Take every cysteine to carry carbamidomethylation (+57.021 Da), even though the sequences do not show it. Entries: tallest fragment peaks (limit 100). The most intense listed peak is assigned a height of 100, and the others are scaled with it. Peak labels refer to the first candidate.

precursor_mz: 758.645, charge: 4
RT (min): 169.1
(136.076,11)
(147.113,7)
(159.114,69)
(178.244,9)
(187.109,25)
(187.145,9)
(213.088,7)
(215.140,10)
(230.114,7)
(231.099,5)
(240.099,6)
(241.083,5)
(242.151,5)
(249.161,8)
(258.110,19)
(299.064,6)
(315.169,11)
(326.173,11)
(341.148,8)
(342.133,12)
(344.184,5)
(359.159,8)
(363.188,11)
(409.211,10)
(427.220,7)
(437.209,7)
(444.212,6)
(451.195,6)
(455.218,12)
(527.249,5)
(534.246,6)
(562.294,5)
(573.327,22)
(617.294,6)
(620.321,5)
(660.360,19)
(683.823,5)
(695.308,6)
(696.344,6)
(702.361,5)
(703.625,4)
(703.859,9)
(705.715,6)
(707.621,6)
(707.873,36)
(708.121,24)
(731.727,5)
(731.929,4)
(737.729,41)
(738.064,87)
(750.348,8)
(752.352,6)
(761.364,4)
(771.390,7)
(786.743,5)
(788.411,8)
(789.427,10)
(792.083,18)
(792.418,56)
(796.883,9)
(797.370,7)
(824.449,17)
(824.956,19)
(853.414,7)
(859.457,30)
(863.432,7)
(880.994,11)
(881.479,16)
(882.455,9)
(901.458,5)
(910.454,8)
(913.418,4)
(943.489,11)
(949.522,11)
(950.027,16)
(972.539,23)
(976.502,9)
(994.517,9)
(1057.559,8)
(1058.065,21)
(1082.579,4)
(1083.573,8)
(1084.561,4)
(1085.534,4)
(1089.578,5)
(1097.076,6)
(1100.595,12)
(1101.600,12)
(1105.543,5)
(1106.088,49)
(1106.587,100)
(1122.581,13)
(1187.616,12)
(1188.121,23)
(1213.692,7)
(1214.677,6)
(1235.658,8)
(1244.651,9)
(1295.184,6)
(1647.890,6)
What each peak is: immonium Y = 136.08; y1 = 147.11; a2 = 159.11; b2 = 187.11; b3 = 315.17; int ETL-H2O = 326.17; int QET-H2O = 341.15; int ETL = 344.18; int QET = 359.16; y3 = 363.19; int PLSE = 427.22; b4 = 444.21; int PSEH = 451.20; b5-H2O = 527.25; y5 = 573.33; y6 = 660.36; y20+++ = 737.73; y20+++ iso1 = 738.06; y7-NH3 = 771.39; y7 = 788.41; y21+++ = 792.08; y15++ = 824.45; y15++ iso1 = 824.96; b15++ = 853.41; y8 = 859.46; y16++ = 880.99; y17++ = 949.52; y17++ iso1 = 950.03; y9 = 972.54; y19++ = 1057.56; y10-H2O = 1082.58; y10-NH3 = 1083.57; y20-H2O++ = 1097.08; y10 = 1100.60; y10 iso1 = 1101.60; y20++ = 1106.09; y20++ iso1 = 1106.59; b20++ = 1122.58; y21++ = 1187.62; y21++ iso1 = 1188.12; y11 = 1213.69; y22-NH3++ = 1235.66; y15 = 1647.89
Sequence: SVQETLYPSEHIADLLIQLAQSPLSEK and a sodium ion in place of a proton (+21.982 Da), position not fixed by the fragments, probable, 90%
Neutral mass: 3030.551 Da

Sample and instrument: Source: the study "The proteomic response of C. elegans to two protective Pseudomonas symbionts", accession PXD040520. Sample source (organism): Caenorhabditis elegans. Recorded for this sample: material: whole body; genotype: wild type; treatment: Pseudomonas lurida MYb11; time: 12 h post L4 (young adult); medium: peptone-free medium plates. Proteolysis: trypsin. Fragment spectra were generated by HCD and measured on Orbitrap Fusion Lumos.